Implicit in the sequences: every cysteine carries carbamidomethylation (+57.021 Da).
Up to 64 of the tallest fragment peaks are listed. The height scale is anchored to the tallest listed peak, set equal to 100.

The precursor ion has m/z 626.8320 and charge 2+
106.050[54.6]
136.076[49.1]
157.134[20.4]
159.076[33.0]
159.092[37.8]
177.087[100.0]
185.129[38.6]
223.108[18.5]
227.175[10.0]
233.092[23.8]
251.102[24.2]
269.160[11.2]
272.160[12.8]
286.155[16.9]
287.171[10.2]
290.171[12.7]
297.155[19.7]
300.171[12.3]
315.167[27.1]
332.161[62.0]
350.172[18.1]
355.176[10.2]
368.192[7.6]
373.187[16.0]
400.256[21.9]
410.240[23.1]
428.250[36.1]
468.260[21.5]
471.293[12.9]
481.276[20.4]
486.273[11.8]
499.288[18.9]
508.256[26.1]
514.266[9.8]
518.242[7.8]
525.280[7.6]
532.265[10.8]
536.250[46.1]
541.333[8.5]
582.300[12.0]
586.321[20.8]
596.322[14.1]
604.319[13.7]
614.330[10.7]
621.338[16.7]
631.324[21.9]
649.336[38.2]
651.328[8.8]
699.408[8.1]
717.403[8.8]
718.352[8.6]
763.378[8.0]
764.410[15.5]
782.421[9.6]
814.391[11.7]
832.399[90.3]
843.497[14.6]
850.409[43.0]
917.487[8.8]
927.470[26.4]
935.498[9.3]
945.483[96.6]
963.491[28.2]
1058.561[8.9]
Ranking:
* YSVWIGGSILAS | 0.99
Modifications: none | Theoretical neutral mass: 1251.6499 Da | Intensity explained: 73% | Bond coverage: 9 of 11 | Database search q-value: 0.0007 | Neutral mass: 1251.649 Da | Specificity: one end was not made by the enzyme
Ions assigned: 106.050 (y1); 177.087 (y2); 290.171 (y3); 251.102 (b2); 350.172 (b3); 536.250 (b4); 649.336 (b5); 763.378 (b7); 850.409 (b8); 963.491 (b9); 159.076 (y2-H2O); 272.160 (y3-H2O); 586.321 (y7-H2O); 699.408 (y8-H2O); 233.092 (b2-H2O); 332.161 (b3-H2O); 518.242 (b4-H2O); 631.324 (b5-H2O); 832.399 (b8-H2O); 945.483 (b9-H2O); 1058.561 (b10-H2O); 223.108 (a2); 508.256 (a4); 621.338 (a5); 935.498 (a9); 157.134 (internal LA-CO); 185.129 (internal LA); 227.175 (internal IL); 286.155 (internal VW); 300.171 (internal WI); 315.167 (internal IGGS); 355.176 (internal SVW-H2O); 373.187 (internal SVW); 486.273 (internal SVWI); 136.076 (immonium Y); 159.092 (immonium W)

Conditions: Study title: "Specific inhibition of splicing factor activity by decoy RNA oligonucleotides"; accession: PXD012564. Sample origin: Homo sapiens. Recorded for this sample: strain: HEK293; material: nuclear extract; extract: biotinylated RNA oligonucleotide pull-down. Proteolysis: trypsin. Instrument = Q Exactive. These are deconvoluted peaks, so an ion of higher charge, the precursor included, can appear at its 1+ m/z.